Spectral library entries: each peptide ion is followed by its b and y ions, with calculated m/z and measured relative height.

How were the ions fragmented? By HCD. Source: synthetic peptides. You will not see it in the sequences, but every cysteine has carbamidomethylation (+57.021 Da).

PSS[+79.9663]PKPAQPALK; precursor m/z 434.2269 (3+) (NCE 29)
x = 147.113 I = 34 annotation = y1+ / x = 185.092 I = 13 annotation = b2+ / x = 214.647 I = 8 annotation = y4++ / x = 260.197 I = 27 annotation = y2+ / x = 289.123 I = 24 annotation = b5++ / x = 331.234 I = 7 annotation = y3+ /
x = 352.090 I = 25 annotation = b3+ / x = 362.721 I = 43 annotation = y7++ / x = 373.168 I = 6 annotation = b7++ / x = 428.287 I = 76 annotation = y4+ / x = 437.197 I = 20 annotation = b8++ / x = 475.295 I = 6 annotation = y9++ /
x = 485.723 I = 10 annotation = b9++ / x = 521.242 I = 4 annotation = b10++ / x = 556.345 I = 4 annotation = y5+ / x = 577.238 I = 7 annotation = b5+ / x = 602.310 I = 6 annotation = y11++ / x = 627.382 I = 17 annotation = y6+ /
x = 724.435 I = 100 annotation = y7+ / x = 873.387 I = 14 annotation = b8+

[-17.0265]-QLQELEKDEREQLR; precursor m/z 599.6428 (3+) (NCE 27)
x = 175.119 I = 3 annotation = y1+ / x = 225.123 I = 3 annotation = b2+ / x = 351.206 I = 3 annotation = y5++ / x = 353.182 I = 14 annotation = b3+ / x = 415.728 I = 100 annotation = y6++ / x = 473.241 I = 4 annotation = y7++ /
x = 482.225 I = 10 annotation = b4+ / x = 537.289 I = 11 annotation = y8++ / x = 545.304 I = 1 annotation = y4+ / x = 595.309 I = 3 annotation = b5+ / x = 601.810 I = 22 annotation = y9++ / x = 658.352 I = 19 annotation = y10++ /
x = 722.873 I = 16 annotation = y11++ / x = 786.902 I = 3 annotation = y12++ / x = 967.473 I = 15 annotation = b8+

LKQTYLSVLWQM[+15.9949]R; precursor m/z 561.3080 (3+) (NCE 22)
x = 175.119 I = 2 annotation = y1+ / x = 225.610 I = 1 annotation = y3++ / x = 242.186 I = 3 annotation = b2+ / x = 318.650 I = 18 annotation = y4++ / x = 322.154 I = 8 annotation = y2+ / x = 374.224 I = 2 annotation = b6++ /
x = 375.192 I = 33 annotation = y5++ / x = 417.740 I = 4 annotation = b7++ / x = 424.726 I = 7 annotation = y6++ / x = 450.213 I = 32 annotation = y3+ / x = 467.274 I = 16 annotation = b8++ / x = 468.242 I = 4 annotation = y7++ /
x = 471.293 I = 2 annotation = b4+ / x = 523.816 I = 9 annotation = b9++ / x = 524.784 I = 2 annotation = y8++ / x = 616.856 I = 5 annotation = b10++ / x = 634.356 I = 6 annotation = b5+ / x = 636.292 I = 100 annotation = y4+ /
x = 680.885 I = 2 annotation = b11++ / x = 747.440 I = 7 annotation = b6+ / x = 749.376 I = 46 annotation = y5+ / x = 834.472 I = 12 annotation = b7+ / x = 848.445 I = 6 annotation = y6+ / x = 933.540 I = 34 annotation = b8+ /
x = 935.477 I = 8 annotation = y7+ / x = 1046.625 I = 11 annotation = b9+